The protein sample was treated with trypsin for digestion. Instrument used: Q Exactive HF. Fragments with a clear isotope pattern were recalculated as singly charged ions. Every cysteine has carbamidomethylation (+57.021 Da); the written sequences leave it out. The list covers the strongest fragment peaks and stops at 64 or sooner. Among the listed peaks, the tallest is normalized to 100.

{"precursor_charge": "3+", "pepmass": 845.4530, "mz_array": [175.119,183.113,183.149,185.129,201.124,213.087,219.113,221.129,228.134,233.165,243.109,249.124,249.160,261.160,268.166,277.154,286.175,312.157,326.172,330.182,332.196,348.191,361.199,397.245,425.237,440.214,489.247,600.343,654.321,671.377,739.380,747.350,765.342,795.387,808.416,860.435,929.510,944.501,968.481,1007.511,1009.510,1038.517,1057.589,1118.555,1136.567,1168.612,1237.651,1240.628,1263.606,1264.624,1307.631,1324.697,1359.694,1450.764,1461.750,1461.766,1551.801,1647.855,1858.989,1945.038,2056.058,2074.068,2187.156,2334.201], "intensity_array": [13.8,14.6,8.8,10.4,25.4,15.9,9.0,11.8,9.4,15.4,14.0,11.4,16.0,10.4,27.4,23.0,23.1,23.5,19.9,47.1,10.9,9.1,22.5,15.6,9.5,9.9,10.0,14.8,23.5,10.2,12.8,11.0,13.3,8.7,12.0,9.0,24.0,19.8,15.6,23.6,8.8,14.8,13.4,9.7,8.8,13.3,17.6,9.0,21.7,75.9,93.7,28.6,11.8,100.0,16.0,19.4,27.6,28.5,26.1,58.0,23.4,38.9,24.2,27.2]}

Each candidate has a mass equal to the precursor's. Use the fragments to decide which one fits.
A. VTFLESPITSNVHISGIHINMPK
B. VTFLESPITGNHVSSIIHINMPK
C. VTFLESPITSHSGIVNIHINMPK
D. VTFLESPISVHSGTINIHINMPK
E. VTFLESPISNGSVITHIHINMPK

VTFLESPISVHSGTINIHINMPK, labeled D.

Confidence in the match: confident
Ion assignments: 489.247 -> y4; 739.380 -> y6 +HI; 1237.651 -> y11; 1324.697 -> y12 +S; 1461.766 -> y13 +H; 1647.855 -> y15 +SV; 929.510 -> y17++ +PI; 1945.038 -> y18 +S; 2074.068 -> y19 +E; 2187.156 -> y20 +L; 2334.201 -> y21 +F; 201.124 -> b2 +VT; 348.191 -> b3 +F; 2056.058 -> y19-H2O; 183.113 -> b2-H2O; 330.182 -> b3-H2O; 397.245 -> PISV internal